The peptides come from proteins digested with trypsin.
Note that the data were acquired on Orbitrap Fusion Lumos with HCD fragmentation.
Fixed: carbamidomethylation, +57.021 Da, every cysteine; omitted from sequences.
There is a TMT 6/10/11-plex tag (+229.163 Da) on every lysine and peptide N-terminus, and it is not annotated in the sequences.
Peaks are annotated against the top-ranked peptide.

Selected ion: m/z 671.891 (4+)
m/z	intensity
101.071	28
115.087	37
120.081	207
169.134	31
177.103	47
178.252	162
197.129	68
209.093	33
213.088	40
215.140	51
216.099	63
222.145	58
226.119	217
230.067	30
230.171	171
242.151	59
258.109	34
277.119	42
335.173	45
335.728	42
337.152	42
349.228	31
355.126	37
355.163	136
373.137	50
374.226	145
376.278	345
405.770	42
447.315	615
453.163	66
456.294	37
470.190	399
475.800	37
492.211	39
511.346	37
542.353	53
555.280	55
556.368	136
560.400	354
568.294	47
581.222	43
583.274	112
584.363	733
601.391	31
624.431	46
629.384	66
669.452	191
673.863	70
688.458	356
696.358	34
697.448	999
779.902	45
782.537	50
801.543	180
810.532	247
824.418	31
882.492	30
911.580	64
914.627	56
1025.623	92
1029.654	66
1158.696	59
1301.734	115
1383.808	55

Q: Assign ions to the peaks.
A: y1 +K at 376.28 | y2 +A at 447.32 | y3 +L at 560.40 | y4 +Q at 688.46 | y5 +I at 801.54 | y6 +I at 914.63 | y7 +D at 1029.65 | y8 +E at 1158.70 | y10 +PQ at 1383.81 | b2 +GS at 374.23 | b4 +PL at 584.36 | b5 +L at 697.45 | b6 +I at 810.53 | b7 +T at 911.58 | b9 +GG at 1025.62 | b11 +FE at 1301.73 | a4 at 556.37 | a5 at 669.45 | a6 at 782.54 | internal IT-H2O at 197.13 | internal IT at 215.14 | internal TGG at 216.10 | internal PQ at 226.12 | internal IQ at 242.15 | internal QE at 258.11 | internal FE at 277.12 | internal EPQ-H2O at 337.15 | internal QED-H2O at 355.13 | internal EPQ at 355.16 | internal QED at 373.14 | internal PQED at 470.19 | internal PQEDI at 583.27 | internal PQEDII at 696.36 | Imm-Q at 101.07 | Imm-F at 120.08 | tag ion at 230.17

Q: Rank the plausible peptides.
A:
#1 GSPLLITGGFEPQEDIIQLAK (prob. 99%)